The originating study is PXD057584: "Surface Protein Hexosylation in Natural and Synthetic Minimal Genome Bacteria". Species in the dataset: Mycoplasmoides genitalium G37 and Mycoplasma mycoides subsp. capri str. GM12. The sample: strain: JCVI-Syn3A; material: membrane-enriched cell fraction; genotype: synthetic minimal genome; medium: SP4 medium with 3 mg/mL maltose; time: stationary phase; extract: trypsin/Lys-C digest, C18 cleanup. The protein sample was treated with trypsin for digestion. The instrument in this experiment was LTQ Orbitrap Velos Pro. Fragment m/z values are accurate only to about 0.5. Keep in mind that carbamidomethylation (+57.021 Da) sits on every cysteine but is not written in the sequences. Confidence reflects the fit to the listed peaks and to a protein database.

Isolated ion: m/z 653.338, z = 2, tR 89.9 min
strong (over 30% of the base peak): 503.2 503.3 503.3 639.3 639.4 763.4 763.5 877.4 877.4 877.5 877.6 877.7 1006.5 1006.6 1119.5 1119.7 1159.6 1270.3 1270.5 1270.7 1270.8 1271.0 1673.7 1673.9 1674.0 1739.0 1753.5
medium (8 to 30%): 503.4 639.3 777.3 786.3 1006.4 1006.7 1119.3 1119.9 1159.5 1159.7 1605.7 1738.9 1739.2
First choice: ADLENLFNLEK [confident]
Calculated monoisotopic mass: 1304.6612 Da
Backbone bonds with an ion: 6 of 10
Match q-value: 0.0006
Observed mass: 1304.661 Da
Cleavage: one end was not made by the enzyme
Order not fixed by the main ion series: A1-D2, L6-F7, N8-E10
Peak labels: y7 (877.5), y9 (1119.7), y4 (503.3), y8 (1006.6), b6-NH3 (639.3), b10 (1159.6), y6 (763.5), b7-NH3 (786.3)